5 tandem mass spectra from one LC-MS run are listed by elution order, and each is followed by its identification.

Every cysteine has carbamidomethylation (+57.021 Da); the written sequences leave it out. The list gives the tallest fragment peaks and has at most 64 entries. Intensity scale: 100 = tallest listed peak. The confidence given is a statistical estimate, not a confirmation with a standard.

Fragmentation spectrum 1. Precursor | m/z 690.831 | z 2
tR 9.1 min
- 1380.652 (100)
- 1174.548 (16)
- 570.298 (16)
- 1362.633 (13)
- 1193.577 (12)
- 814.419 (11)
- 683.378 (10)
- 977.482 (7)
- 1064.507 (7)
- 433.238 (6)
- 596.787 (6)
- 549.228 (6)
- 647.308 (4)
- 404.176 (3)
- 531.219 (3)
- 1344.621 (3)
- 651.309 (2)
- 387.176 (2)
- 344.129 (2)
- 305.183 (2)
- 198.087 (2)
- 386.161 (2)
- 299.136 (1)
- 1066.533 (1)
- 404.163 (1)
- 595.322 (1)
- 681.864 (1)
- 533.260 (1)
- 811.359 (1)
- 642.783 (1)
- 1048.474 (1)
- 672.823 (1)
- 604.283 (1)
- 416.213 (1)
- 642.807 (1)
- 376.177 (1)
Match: STQSYMLHQGTK (very strong)
Bond coverage: 9 of 11
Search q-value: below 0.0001
Protein: Homoserine O-acetyltransferase (metXA, B2ULH3)
Protein's organism: Akkermansia muciniphila
Marked peaks: 299.136 is b3-H2O, 305.183 is y3, 376.177 is a4, 386.161 is b4-H2O, 404.176 is b4, 416.213 is y4-NH3, 433.238 is y4, 549.228 is b5-H2O, 570.298 is y5, 596.787 is y10 2+, 647.308 is y11 2+, 683.378 is y6, 811.359 is b7, 814.419 is y7, 977.482 is y8, 1064.507 is y9, 1174.548 is y10-H2O, 1380.652 is prec

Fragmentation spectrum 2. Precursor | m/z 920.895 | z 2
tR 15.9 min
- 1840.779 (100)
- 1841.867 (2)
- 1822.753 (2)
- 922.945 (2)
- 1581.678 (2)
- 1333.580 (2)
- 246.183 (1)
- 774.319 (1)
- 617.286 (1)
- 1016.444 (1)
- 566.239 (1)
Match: MQFTHEIEQMCCVK (strong)
Bond coverage: 5 of 13
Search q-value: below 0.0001
Protein: NIF system FeS cluster assembly NifU N-terminal domain-containing protein (Amuc_1902, B2UNK0)
Protein's organism: Akkermansia muciniphila
Marked peaks: 246.183 is y2, 566.239 is y4, 774.319 is b6, 1016.444 is b8, 1581.678 is y12, 1840.779 is prec

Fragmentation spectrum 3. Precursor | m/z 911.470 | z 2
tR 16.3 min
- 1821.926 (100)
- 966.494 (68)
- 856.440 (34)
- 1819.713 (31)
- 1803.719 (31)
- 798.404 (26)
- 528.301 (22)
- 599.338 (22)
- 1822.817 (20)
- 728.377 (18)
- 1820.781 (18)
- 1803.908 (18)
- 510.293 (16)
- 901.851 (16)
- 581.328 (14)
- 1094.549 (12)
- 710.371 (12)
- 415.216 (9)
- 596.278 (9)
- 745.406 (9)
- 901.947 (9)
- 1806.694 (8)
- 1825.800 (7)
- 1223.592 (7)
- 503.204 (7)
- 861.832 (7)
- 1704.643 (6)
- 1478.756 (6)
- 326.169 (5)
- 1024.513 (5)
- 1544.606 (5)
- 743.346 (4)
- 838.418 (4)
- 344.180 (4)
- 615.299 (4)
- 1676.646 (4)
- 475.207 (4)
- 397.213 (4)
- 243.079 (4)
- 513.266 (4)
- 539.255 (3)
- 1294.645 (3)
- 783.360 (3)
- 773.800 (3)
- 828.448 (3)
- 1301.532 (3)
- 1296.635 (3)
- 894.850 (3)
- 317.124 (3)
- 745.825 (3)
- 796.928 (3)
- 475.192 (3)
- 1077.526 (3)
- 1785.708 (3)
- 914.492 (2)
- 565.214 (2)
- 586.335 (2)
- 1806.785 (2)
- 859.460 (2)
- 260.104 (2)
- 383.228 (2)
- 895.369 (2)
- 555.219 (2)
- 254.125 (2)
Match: ETLALAEQPAPDNSPIR (very strong)
Bond coverage: 8 of 16
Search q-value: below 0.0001
Protein: YD repeat protein (Amuc_1143, B2UR84)
Protein's organism: Akkermansia muciniphila
Marked peaks: 326.169 is b3-H2O, 344.180 is b3, 397.213 is b4-H2O, 415.216 is b4, 510.293 is b5-H2O, 528.301 is b5, 581.328 is b6-H2O, 586.335 is y5, 599.338 is b6, 710.371 is b7-H2O, 728.377 is b7, 798.404 is y7, 838.418 is b8-H2O, 856.440 is b8, 966.494 is y9, 1024.513 is b10, 1077.526 is y10-NH3, 1094.549 is y10, 1223.592 is y11, 1294.645 is y12, 1478.756 is y14, 1821.926 is prec

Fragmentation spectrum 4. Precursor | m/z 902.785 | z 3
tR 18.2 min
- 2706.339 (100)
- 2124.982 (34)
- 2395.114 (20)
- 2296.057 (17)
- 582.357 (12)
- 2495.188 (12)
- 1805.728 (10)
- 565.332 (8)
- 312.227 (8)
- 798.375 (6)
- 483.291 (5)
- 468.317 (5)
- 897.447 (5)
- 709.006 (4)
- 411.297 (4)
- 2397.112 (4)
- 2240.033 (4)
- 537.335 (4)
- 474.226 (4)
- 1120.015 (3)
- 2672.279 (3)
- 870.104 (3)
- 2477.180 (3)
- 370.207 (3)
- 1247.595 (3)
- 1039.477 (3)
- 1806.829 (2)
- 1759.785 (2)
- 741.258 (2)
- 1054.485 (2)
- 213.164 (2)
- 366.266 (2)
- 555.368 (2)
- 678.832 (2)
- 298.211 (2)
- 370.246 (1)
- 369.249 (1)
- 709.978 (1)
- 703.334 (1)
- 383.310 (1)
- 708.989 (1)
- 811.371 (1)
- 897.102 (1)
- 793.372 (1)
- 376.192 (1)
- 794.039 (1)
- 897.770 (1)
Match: VLVVGNPCNTNALIAMHNASGVPSDR (strong)
Bond coverage: 7 of 25
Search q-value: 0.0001
Protein: Malate dehydrogenase (mdh, B2UKY5)
Protein's organism: Akkermansia muciniphila
Marked peaks: 298.211 is internal ALI, 312.227 is b3, 369.249 is internal LVVG, 370.207 is internal VVGN, 411.297 is b4, 468.317 is b5, 474.226 is y4, 565.332 is b6-NH3, 582.357 is b6, 897.102 is prec-NH3 3+, 1039.477 is y10, 1054.485 is y20-NH3 2+, 1120.015 is y21 2+, 1247.595 is y24 2+, 2124.982 is y20, 2296.057 is y22, 2395.114 is y23, 2477.180 is y24-NH3, 2706.339 is prec

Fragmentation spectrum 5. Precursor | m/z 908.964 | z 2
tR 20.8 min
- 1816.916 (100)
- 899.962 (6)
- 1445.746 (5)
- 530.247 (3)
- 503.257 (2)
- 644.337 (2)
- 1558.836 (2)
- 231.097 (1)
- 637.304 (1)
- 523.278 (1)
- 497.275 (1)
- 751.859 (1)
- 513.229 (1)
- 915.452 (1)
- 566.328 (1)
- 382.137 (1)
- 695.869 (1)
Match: EEIGTIEHSTFLWVR (strong)
Bond coverage: 4 of 14
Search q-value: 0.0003
Protein: uroporphyrinogen-III C-methyltransferase (Amuc_0896, B2UQJ4)
Protein's organism: Akkermansia muciniphila
Marked peaks: 231.097 is a2, 523.278 is y8 2+, 530.247 is b5, 644.337 is y10 2+, 899.962 is prec-H2O 2+, 1445.746 is y12, 1558.836 is y13, 1816.916 is prec

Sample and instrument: Derived from Akkermansia muciniphila ATCC BAA-835. Proteins were cut into peptides with trypsin. Spectra were acquired on timsTOF Pro.